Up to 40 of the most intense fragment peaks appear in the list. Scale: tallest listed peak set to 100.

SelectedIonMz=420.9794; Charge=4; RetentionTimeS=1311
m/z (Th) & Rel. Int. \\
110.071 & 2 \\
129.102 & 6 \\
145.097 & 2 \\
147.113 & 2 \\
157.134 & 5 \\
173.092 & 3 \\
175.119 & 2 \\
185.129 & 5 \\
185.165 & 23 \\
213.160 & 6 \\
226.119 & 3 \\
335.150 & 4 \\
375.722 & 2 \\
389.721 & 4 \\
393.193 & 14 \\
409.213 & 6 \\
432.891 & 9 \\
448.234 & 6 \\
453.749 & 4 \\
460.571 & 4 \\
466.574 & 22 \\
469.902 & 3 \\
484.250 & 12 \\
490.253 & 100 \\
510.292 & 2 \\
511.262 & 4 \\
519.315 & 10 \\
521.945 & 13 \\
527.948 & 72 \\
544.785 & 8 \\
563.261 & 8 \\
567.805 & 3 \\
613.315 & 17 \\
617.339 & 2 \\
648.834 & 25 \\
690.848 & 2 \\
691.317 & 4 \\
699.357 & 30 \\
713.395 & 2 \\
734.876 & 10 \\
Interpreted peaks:
imm H 110.071
int. AT-CO 145.097
int. LA-CO 157.134
int. AT 173.092
y1+ 175.119
int. LA 185.129
a2+ 185.165
b2+ 213.160
y2+ 335.150
y9+++ 409.213
y10+++ 432.891
y3+ 448.234
y11+++ 466.574
y12+++ 490.253
y13+++ 527.948
y8++ 544.785
y4+ 563.261
y9++ 613.315
b11++ 617.339
y10++ 648.834
y11-NH3++ 690.848
y5+ 691.317
y11++ 699.357
y12++ 734.876
Best hit: VLATAHRQLQDIC[Carbamidomethyl]R (confidence 0.99)
Modifications: carbamidomethylation on C13; Molecular formula: C70H121N25O21S; Error: -0.3 ppm; Intensity explained: 81%; Backbone bonds with an ion: 11 of 13; Stretches of unproven order: R7-L9

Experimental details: The sample: run type: standard. Precursors were fragmented using HCD. These are synthetic peptides, not a digest.